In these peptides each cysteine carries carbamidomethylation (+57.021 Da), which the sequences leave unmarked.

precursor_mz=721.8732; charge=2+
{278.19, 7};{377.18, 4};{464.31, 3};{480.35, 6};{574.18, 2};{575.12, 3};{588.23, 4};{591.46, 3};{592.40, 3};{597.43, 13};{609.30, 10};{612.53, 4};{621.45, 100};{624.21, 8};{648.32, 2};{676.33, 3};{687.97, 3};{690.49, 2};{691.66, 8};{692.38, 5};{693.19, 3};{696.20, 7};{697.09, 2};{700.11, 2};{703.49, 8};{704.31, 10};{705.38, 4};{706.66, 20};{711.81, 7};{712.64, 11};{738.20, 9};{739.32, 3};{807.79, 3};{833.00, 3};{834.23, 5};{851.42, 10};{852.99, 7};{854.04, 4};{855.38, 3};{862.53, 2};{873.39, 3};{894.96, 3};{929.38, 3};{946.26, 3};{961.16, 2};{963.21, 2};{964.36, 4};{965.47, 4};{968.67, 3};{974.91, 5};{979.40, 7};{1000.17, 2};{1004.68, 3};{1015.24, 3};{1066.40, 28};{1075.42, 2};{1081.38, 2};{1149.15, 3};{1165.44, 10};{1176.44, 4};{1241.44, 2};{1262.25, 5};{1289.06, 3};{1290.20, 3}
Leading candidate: YNVSQLEEWLR(+6.02)
Chance of being right: 0.99
Molecular formula: C59[13C]6H97N17O20 | Monoisotopic mass: 1441.7297 Da | Mass error: +1.5 ppm | Explained intensity: 25% | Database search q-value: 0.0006 | Protein: Unconventional myosin-Va (Myo5a, Q99104) | Position in protein: 1719-1729 | Species: Mus musculus | Neutral mass: 1441.732 Da | Stretches of unproven order: Y1-N2, W9-R11
Fragment annotation:
{278.19, 7} "?";{377.18, 4} "b3";{464.31, 3} "?";{480.35, 6} "y3";{574.18, 2} "?";{575.12, 3} "b5-NH3";{588.23, 4} "?";{591.46, 3} "?";{592.40, 3} "?";{597.43, 13} "?";{609.30, 10} "y4";{612.53, 4} "?";{621.45, 100} "?";{624.21, 8} "?";{648.32, 2} "?";{676.33, 3} "?";{687.97, 3} "?";{690.49, 2} "?";{691.66, 8} "?";{692.38, 5} "?";{693.19, 3} "?";{696.20, 7} "?";{697.09, 2} "?";{700.11, 2} "?";{703.49, 8} "?";{704.31, 10} "?";{705.38, 4} "?";{706.66, 20} "?";{711.81, 7} "?";{712.64, 11} "precursor-H2O²⁺";{738.20, 9} "y5";{739.32, 3} "y5 iso1";{807.79, 3} "?";{833.00, 3} "?";{834.23, 5} "?";{851.42, 10} "y6";{852.99, 7} "?";{854.04, 4} "?";{855.38, 3} "?";{862.53, 2} "?";{873.39, 3} "?";{894.96, 3} "?";{929.38, 3} "?";{946.26, 3} "b8-NH3";{961.16, 2} "?";{963.21, 2} "b8";{964.36, 4} "?";{965.47, 4} "?";{968.67, 3} "?";{974.91, 5} "?";{979.40, 7} "y7";{1000.17, 2} "?";{1004.68, 3} "?";{1015.24, 3} "?";{1066.40, 28} "y8";{1075.42, 2} "?";{1081.38, 2} "?";{1149.15, 3} "?";{1165.44, 10} "y9";{1176.44, 4} "?";{1241.44, 2} "?";{1262.25, 5} "?";{1289.06, 3} "?";{1290.20, 3} "?"

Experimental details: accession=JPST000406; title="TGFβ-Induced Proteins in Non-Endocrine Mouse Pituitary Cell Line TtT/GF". The origin of the sample is Mus musculus. The study asks which proteins are induced by TGFβ in the mouse pituitary cell line TtT/GF, which has folliculostellate and pericyte-like properties. SILAC was used: vehicle-treated cells in light medium were mixed with heavy-labelled cells treated with TGFβ or with the TGFβ receptor I inhibitor SB431542, in three experiments, with fractionated samples measured twice. Digestion was done with trypsin. Data were collected on LTQ Orbitrap. Fragment tolerance: 0.5 m/z.